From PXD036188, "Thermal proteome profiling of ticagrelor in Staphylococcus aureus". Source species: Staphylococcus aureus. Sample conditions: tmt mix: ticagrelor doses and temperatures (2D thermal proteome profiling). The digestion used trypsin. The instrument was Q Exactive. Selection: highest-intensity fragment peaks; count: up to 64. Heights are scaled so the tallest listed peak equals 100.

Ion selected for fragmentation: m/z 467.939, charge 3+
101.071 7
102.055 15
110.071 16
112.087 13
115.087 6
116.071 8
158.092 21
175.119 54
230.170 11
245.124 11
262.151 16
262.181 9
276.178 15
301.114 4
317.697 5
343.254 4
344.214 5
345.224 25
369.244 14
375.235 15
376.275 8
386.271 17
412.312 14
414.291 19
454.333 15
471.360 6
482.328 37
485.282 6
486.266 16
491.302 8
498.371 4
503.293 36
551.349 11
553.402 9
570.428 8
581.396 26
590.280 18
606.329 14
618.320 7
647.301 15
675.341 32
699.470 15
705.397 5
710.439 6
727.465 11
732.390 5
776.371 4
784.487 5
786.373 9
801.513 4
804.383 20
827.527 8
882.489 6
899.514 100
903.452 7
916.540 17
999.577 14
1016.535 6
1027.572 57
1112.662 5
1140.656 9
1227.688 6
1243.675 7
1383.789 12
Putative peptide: [TMT6plex]-RIVEGDQLSR
Certainty: very strong
PTMs: a TMT 6/10/11-plex tag on the N-terminus
Molecular formula: C56[13C]4H105N18[15N]O19
Calculated mass: 1400.7939 Da
Matched intensity: 67%
Bond coverage: 9 of 9
Protein match: Putative 2-hydroxyacid dehydrogenase SAV2305 (SAV2305, Q99RW8)
Observed mass: 1400.795 Da
Order taken from the database: none
Matched peaks: 175.119: y1+, 262.151: y2+, 375.235: y3+, 503.293: y4+, 618.320: y5+, 675.341: y6+, 804.383: y7+, 903.452: y8+, 1016.535: y9+, 386.271: b1+, 727.465: b4+, 784.487: b5+, 899.514: b6+, 1027.572: b7+, 1140.656: b8+, 1227.688: b9+, 158.092: y1-NH3+, 245.124: y2-NH3+, 485.282: y4-H2O+, 486.266: y4-NH3+, 786.373: y7-H2O+, 482.328: b2-NH3+, 581.396: b3-NH3+, 710.439: b4-NH3+, 882.489: b6-NH3+, 471.360: a2+, 570.428: a3+, 699.470: a4+, 999.577: a7+, 1112.662: a8+, 301.114: int. GDQ, 101.071: imm Q, 102.055: imm E, 112.087: imm R-NH3, 230.170: cleaved tag